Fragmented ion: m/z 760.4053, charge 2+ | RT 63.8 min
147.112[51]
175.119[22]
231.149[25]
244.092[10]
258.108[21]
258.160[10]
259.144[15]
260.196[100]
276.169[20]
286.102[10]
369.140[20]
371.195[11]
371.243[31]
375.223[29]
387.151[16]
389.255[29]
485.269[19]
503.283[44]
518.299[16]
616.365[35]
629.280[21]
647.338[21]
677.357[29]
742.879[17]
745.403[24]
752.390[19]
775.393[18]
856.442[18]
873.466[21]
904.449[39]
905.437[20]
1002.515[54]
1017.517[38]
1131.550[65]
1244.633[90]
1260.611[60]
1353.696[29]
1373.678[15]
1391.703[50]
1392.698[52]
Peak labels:
y1 +K 147.112
y2 +L 260.196
y3 +D 375.223
y4 +Q 503.283
y5 +I 616.365
y6 +E 745.403
y7 +Q 873.466
y8 +E 1002.515
y9 +E 1131.550
y10 +L 1244.633
y11 +F 1391.703
b2 +KF 276.169
b3 +L 389.255
b4 +E 518.299
b5 +E 647.338
b6 +Q 775.393
b7 +E 904.449
b8 +I 1017.517
b10 +QD 1260.611
b11 +L 1373.678
y4-H2O 485.269
y7-NH3 856.442
b2-H2O 258.160
b2-NH3 259.144
b3-H2O 371.243
internal QD 244.092
internal EQ 258.108
internal EEQ-H2O 369.140
internal EEQ 387.151
y11 isotope 1392.698
What it could be:
* KFLEEQEIQDLK: almost certain, 99%
PTMs: none | Chemical formula: C68H110N16O23 | Calculated mass: 1518.7930 Da | Matched intensity: 84% | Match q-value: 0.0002 | Protein's organism: Rattus norvegicus | Neutral mass: 1518.796 Da | Residues the ladder does not order: none

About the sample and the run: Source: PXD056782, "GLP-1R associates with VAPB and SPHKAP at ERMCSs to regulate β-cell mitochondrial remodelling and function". Derived from Rattus norvegicus. Sample details: material: beta cell line (insulinoma cells); extract: anti-FLAG co-immunoprecipitate, on-bead tryptic digest. Proteolytic enzyme: trypsin. The mass spectrometer used was Q Exactive, with HCD as the fragmentation method.